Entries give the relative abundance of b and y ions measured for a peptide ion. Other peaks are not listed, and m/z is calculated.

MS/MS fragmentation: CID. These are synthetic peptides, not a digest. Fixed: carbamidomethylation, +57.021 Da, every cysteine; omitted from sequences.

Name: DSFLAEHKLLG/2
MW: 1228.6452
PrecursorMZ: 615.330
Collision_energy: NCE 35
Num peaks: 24
189.1234 3 y_2
284.1843 1 y_5^2+
302.2074 2 y_3
348.7056 2 y_6^2+
350.1347 17 b_3
384.2242 2 y_7^2+
430.3024 10 y_4
440.7662 12 y_8^2+
463.2187 15 b_4
464.7298 5 b_8^2+
514.3004 14 y_9^2+
521.2719 45 b_9^2+
534.2559 10 b_5
557.8164 23 y_10^2+
567.3613 22 y_5
577.8138 100 b_10^2+
663.2985 4 b_6
696.4039 15 y_6
767.4410 33 y_7
800.3574 10 b_7
880.5251 11 y_8
928.4523 19 b_8
1027.5935 1 y_9
1041.5364 18 b_9

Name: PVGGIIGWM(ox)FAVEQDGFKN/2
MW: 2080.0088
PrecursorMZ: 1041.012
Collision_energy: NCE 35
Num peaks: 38
311.1714 3 b_4
408.2242 3 y_3
424.2554 31 b_5
465.2456 24 y_4
537.3395 47 b_6
577.7775 6 y_10^2+
580.2725 16 y_5
594.3610 13 b_7
651.2952 4 y_11^2+
708.3311 23 y_6
744.3348 5 y_12^2+
780.4403 26 b_8
829.3876 7 y_14^2+
837.3737 92 y_7
885.9296 6 y_15^2+
914.4404 6 y_16^2+
927.4757 35 b_9
936.4421 53 y_8
942.9511 23 y_17^2+
974.9849 8 b_18^2+
992.4853 11 y_18^2+
1007.4792 37 y_9
1074.5441 16 b_10
1145.5812 32 b_11
1154.5476 46 y_10
1244.6497 68 b_12
1301.5830 45 y_11
1373.6923 28 b_13
1487.6624 32 y_12
1501.7509 14 b_14
1544.6838 100 y_13
1616.7777 33 b_15
1657.7679 47 y_14
1673.7992 2 b_16
1770.8519 3 y_15
1820.8677 15 b_17
1827.8734 3 y_16
1884.8949 5 y_17

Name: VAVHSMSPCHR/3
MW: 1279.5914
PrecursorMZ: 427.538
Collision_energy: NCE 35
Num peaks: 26
171.1128 23 b_2
175.1190 8 y_1
236.6079 8 y_3^2+
270.1812 6 b_3
285.1343 60 y_4^2+
312.1779 15 y_2
313.1600 4 b_6^2+
328.6503 19 y_5^2+
356.6760 8 b_7^2+
394.1705 65 y_6^2+
405.2024 12 b_8^2+
407.2401 19 b_4
437.6866 17 y_7^2+
472.2085 17 y_3
485.2177 2 b_9^2+
494.2722 4 b_5
506.2160 85 y_8^2+
553.7471 8 b_10^2+
555.7502 100 y_9^2+
569.2613 67 y_4
591.2687 67 y_10^2+
625.3126 6 b_6
656.2933 12 y_5
712.3447 17 b_7
787.3338 2 y_6
874.3658 10 y_7

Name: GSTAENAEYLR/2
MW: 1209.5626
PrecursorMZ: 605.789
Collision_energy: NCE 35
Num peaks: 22
175.1190 9 y_1
246.1084 5 b_3
288.2030 34 y_2
317.1456 14 b_4
383.1981 2 y_6^2+
446.1881 20 b_5
447.7194 5 y_7^2+
451.2664 73 y_3
483.2380 7 y_8^2+
533.7618 68 y_9^2+
560.2311 18 b_6
577.2778 16 y_10^2+
580.3090 80 y_4
631.2682 14 b_7
651.3461 55 y_5
760.3108 20 b_8
765.3890 100 y_6
894.4316 93 y_7
923.3741 20 b_9
965.4687 36 y_8
1036.4581 27 b_10
1066.5164 5 y_9

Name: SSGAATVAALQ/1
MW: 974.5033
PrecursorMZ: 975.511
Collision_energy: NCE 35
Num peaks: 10
374.1670 2 b_5
402.2347 4 y_4
501.3031 4 y_5
574.2831 11 b_7
602.3508 4 y_6
645.3203 9 b_8
673.3879 4 y_7
716.3574 30 b_9
801.4465 9 y_9
829.4414 100 b_10

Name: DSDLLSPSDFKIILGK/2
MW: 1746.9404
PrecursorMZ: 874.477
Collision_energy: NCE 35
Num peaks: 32
317.2183 8 y_3
318.0932 15 b_3
430.3024 8 y_4
431.1772 16 b_4
543.3865 5 y_5
544.2613 15 b_5
559.3344 10 y_10^2+
602.8505 22 y_11^2+
631.2933 15 b_6
659.3925 13 y_12^2+
671.4814 3 y_6
715.9345 21 y_13^2+
728.3461 2 b_7
773.4480 8 y_14^2+
801.4247 5 b_15^2+
815.3781 1 b_8
816.9640 28 y_15^2+
818.5499 21 y_7
930.4051 3 b_9
933.5768 3 y_8
1020.6088 5 y_9
1077.4735 2 b_10
1117.6616 100 y_10
1204.6936 84 y_11
1205.5685 68 b_11
1317.7777 17 y_12
1318.6525 23 b_12
1430.8617 1 y_13
1431.7366 11 b_13
1544.8207 8 b_14
1545.8887 9 y_14
1601.8422 2 b_15

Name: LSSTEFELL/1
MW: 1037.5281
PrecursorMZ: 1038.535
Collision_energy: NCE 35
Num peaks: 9
518.2457 6 b_5
521.2970 6 y_4
650.3396 3 y_5
665.3141 8 b_6
751.3873 4 y_6
794.3567 57 b_7
838.4193 5 y_7
907.4407 100 b_8
925.4513 7 y_8

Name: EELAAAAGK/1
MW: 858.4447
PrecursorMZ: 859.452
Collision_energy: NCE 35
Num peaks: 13
259.0925 8 b_2
275.1714 28 y_3
346.2085 58 y_4
372.1765 15 b_3
417.2456 59 y_5
443.2137 10 b_4
488.2827 34 y_6
514.2507 24 b_5
585.2878 89 b_6
601.3668 100 y_7
656.3250 86 b_7
713.3464 37 b_8
730.4094 25 y_8

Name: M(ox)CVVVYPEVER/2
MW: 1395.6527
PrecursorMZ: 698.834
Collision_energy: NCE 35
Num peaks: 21
304.1616 4 y_2
308.0733 26 b_2
315.1663 2 y_5^2+
403.2299 2 y_3
407.1418 58 b_3
446.2322 2 y_7^2+
495.7664 3 y_8^2+
506.2101 43 b_4
532.2725 2 y_4
605.2786 44 b_5
625.3159 3 y_10^2+
629.3253 75 y_5
768.3419 34 b_6
792.3887 100 y_6
891.4570 76 y_7
990.5255 86 y_8
994.4373 2 b_8
1089.5939 23 y_9
1093.5056 4 b_9
1222.5482 3 b_10
1249.6245 2 y_10

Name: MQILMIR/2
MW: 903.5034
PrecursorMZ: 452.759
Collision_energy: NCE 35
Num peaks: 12
175.1190 3 y_1
260.1064 49 b_2
288.2030 5 y_2
373.1904 23 b_3
387.2387 5 y_6^2+
419.2435 13 y_3
486.2745 5 b_4
532.3276 39 y_4
617.3149 3 b_5
645.4116 100 y_5
730.3990 3 b_6
773.4702 9 y_6

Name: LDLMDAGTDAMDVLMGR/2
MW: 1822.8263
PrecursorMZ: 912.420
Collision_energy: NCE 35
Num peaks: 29
342.2024 8 b_3
363.1809 19 y_3
473.2428 4 b_4
476.2650 43 y_4
575.3334 18 y_5
583.2706 1 y_11^2+
588.2698 15 b_5
659.3069 20 b_6
690.3604 36 y_6
716.3284 9 b_7
741.8229 7 y_14^2+
798.3649 20 y_15^2+
817.3760 12 b_8
821.4008 28 y_7
892.4379 28 y_8
932.4030 11 b_9
1003.4401 11 b_10
1007.4648 49 y_9
1108.5126 32 y_10
1134.4806 14 b_11
1165.5341 100 y_11
1236.5712 47 y_12
1249.5076 10 b_12
1348.5759 20 b_13
1351.5980 49 y_13
1461.6600 15 b_14
1482.6385 9 y_14
1592.7004 14 b_15
1649.7219 2 b_16

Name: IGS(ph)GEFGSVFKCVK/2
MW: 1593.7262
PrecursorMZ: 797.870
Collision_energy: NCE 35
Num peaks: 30
246.1812 10 y_2
338.1112 2 b_3
395.1326 1 b_4
406.2119 21 y_3
434.2415 2 y_7^2+
462.7522 1 y_8^2+
524.1752 6 b_5
534.3068 15 y_4
536.2864 14 y_9^2+
595.2681 20 b_11^2+
600.8077 2 y_10^2+
629.3184 100 y_11^2+
671.2437 8 b_6
675.2834 9 b_12^2+
681.3752 32 y_5
712.8176 39 y_12^2+
724.8176 5 b_13^2+
728.2651 5 b_7
741.3284 14 y_13^2+
780.4437 37 y_6
867.4757 11 y_7
914.3655 2 b_9
924.4971 26 y_8
1061.4340 3 b_10
1071.5656 39 y_9
1189.5289 6 b_11
1200.6082 3 y_10
1257.6296 6 y_11
1349.5596 1 b_12
1448.6279 10 b_13